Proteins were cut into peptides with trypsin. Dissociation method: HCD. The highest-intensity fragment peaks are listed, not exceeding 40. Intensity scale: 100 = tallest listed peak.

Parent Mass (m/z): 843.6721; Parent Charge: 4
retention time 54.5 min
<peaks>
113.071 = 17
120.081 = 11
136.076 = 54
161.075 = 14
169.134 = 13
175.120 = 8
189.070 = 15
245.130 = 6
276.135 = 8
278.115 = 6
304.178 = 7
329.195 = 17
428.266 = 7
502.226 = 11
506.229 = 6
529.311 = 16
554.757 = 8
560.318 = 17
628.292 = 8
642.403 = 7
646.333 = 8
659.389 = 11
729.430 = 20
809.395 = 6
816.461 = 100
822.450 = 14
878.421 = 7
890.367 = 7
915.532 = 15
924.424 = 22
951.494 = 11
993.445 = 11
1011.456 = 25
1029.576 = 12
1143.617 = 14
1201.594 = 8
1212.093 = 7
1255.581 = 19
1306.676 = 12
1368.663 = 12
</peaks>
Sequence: FRPSSAYDSPFLTTNAGGPVYNNVSSLTVGPR
Estimated probability: 0.99
Lower-ranked matches: nothing close
Mods: none
Molecular formula: C150H227N41O48
Calculated monoisotopic mass: 3370.6582 Da
Precursor error: +0.3 ppm
Matched intensity: 75%
Backbone bonds with an ion: 20 of 31
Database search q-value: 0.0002
Residues whose order the peaks leave open: F1-R2, P3-A6, T13-A16, G17-V20, G30-P31
Labelled peaks:
120.081 → imm(F)
136.076 → imm(Y)
175.120 → y1
245.130 → internal-PF
278.115 → internal-YN
304.178 → b2
329.195 → y3
428.266 → y4
506.229 → b9(2+)
529.311 → y5
554.757 → b10(2+)
628.292 → b11(2+)
642.403 → y6
646.333 → b6
729.430 → y7
809.395 → b7
816.461 → y8
878.421 → b16(2+)
915.532 → y9
924.424 → b8
993.445 → b9-H2O
1011.456 → b9
1029.576 → y10
1143.617 → y11
1255.581 → b11
1306.676 → y12
1368.663 → b12